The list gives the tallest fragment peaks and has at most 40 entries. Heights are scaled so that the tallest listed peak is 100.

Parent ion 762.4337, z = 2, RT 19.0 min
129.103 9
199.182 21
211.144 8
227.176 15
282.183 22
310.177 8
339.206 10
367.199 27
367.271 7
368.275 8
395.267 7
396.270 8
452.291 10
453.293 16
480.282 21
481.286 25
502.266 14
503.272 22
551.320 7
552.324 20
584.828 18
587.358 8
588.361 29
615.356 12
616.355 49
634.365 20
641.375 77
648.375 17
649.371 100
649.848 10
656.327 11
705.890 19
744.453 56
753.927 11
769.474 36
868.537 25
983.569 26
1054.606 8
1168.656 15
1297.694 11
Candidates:
  LLENADVKPAGLGAR [99%]
Elemental formula: C66H114N20O21 | Calculated monoisotopic mass: 1522.8467 Da | Intensity explained: 36% | Bonds covered: 8 of 14 | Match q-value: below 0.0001 | Neutral mass: 1522.853 Da | Order not fixed by the main ion series: P9-R15
Annotation: 199.182 -> a_2; 227.176 -> b_2; 339.206 -> internal PAGL; 584.828 -> y_12 2+; 641.375 -> y_7; 656.327 -> b_6; 705.890 -> y_14 2+; 753.927 -> precursor-NH3 2+; 769.474 -> y_8; 868.537 -> y_9; 983.569 -> y_10; 1054.606 -> y_11; 1168.656 -> y_12; 1297.694 -> y_13

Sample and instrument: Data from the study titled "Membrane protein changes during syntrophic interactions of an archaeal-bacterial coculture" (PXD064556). Species listed for the study: Nitratidesulfovibrio vulgaris str. Hildenborough and Methanococcus maripaludis S2. Recorded for this sample: material: whole cells; medium: CCMA medium, anaerobic, 37 °C; time: stationary phase. The proteins were cleaved with trypsin. Fragment spectra were generated by HCD and measured on Orbitrap Exploris 480.